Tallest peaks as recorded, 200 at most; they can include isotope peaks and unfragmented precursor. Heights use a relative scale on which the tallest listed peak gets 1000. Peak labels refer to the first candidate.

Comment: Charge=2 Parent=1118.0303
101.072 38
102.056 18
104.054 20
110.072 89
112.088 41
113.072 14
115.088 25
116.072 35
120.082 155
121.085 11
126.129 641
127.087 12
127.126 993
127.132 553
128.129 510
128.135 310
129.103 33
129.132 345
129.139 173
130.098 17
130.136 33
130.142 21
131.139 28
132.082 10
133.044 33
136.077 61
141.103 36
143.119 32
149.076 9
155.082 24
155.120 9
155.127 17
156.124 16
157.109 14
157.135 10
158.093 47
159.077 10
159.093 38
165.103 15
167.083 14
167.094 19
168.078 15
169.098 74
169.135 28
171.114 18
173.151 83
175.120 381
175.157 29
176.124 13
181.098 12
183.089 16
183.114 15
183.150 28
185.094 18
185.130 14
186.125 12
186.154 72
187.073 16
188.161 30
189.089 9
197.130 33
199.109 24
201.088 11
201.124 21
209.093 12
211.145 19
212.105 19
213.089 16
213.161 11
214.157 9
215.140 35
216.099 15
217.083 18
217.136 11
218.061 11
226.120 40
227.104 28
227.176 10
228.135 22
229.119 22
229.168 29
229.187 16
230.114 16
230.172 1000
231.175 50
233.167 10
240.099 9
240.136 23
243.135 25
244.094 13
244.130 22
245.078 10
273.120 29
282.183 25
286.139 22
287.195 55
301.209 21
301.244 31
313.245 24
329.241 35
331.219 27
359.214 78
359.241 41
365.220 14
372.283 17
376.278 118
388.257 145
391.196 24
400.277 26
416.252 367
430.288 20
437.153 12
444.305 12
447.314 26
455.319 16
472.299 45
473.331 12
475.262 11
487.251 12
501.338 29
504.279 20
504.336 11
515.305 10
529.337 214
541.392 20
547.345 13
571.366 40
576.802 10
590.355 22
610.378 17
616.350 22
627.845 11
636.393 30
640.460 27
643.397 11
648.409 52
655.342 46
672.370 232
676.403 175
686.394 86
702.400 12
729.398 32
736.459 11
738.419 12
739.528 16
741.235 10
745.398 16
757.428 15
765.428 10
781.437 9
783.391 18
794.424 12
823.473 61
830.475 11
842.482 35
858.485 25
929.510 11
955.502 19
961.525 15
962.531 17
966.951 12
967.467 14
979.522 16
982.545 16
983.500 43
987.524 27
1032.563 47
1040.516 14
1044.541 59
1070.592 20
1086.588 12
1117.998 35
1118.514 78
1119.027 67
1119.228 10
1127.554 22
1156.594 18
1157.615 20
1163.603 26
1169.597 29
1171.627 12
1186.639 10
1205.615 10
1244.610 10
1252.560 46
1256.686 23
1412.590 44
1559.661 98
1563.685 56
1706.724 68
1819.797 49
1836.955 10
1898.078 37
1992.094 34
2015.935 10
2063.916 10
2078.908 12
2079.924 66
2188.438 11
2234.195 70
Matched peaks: 102.056 is imm. E; 112.088 is imm. R-17; 120.082 is imm. F; 121.085 is imm. F M+1; 126.129 is reporter; 127.126 is reporter; 127.132 is reporter; 128.129 is reporter; 128.135 is reporter; 129.132 is reporter; 129.139 is reporter; 130.136 is reporter; 130.142 is reporter; 131.139 is reporter; 133.044 is imm. C(cam); 141.103 is internal-PA-28; 157.109 is y1-18; 157.135 is internal-AL-28; 158.093 is y1-17; 159.093 is imm. W; 169.098 is internal-PA; 175.120 is y1; 176.124 is y1 M+1; 185.130 is internal-AL; 189.089 is internal-TD-28; 197.130 is internal-LT-18; 199.109 is internal-EP-28; 209.093 is internal-EP-18; 215.140 is internal-LT; 217.083 is internal-TD; 218.061 is internal-C(cam)G; 227.104 is internal-EP; 230.172 is cleaved tag; 231.175 is cleaved tag M+1; 273.120 is y2-17; 282.183 is internal-PAL; 388.257 is a1; 391.196 is y3; 416.252 is b1; 437.153 is internal-C(cam)FE; 487.251 is y4-17; 501.338 is a2; 504.279 is y4; 529.337 is b2; 648.409 is a3; 655.342 is y6-17; 672.370 is y6; 676.403 is b3; 783.391 is y7-18; 823.473 is b4; 955.502 is a5; 983.500 is b5; 1040.516 is b6; 1127.554 is b7; 1252.560 is y11; 1412.590 is y12; 1559.661 is y13; 1563.685 is b10; 1706.724 is y14; 1819.797 is y15
Peptide call: (tmt)-WLFFC(cam)GSC(cam)FEPALTDR [0.99]
Elemental formula: C100[13C]4H148N23[15N]O27S2 | Error: -1.4 ppm | Matched intensity: 69% | Source protein: Glutathione S-transferase (H16_A1648, Q0KB41) | Organism: Cupriavidus necator | Order not shown by the fragments: C8-E10, P11-A12, T14-D15

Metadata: Derived from Cupriavidus necator H16. Proteins were proteolysed with trypsin. MS used: Q Exactive. The software merged each recognised isotope cluster into one peak at charge 1.